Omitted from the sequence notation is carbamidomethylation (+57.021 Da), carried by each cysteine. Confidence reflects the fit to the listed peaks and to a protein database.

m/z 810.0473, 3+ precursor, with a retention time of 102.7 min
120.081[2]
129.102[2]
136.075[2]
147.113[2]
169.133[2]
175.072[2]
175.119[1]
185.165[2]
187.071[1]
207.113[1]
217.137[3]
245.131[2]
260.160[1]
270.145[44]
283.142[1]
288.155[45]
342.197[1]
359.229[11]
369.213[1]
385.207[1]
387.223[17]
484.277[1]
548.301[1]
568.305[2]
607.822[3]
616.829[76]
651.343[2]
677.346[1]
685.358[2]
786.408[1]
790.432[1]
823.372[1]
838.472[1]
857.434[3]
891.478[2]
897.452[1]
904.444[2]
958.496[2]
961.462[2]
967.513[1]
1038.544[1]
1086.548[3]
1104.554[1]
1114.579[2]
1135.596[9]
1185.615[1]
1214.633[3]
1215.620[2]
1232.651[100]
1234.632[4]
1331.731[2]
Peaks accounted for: 175.119 y1, 651.343 y5, 897.452 y7, 904.444 b7, 961.462 b8, 120.081 imm. F, 136.075 imm. Y
Call: QDRPMLYGPTNEEM(+15.99)VTDIFR - good, 90%
Modified residues: oxidation on M14
Elemental formula: C104H162N28O35S2
Precursor neutral mass: 2427.120 Da
Residues the ladder does not order: Q1-Y7, P9-E13, M14-V15, T16-F19
Looks chimeric with: SSLVPPFTLETATQK (2+), giving 147.113 y1, 175.072 b2, 288.155 b3, 387.223 b4, 484.277 b5, 548.301 y5, 677.346 y6, 790.432 y7, 891.478 y8, 1038.544 y9, 1135.596 y10, 1232.651 y11, 1331.731 y12

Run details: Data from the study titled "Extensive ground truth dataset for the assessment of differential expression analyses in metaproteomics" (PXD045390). The peptides come from proteins digested with trypsin. Fragmentation: HCD; instrument: Orbitrap Exploris 480.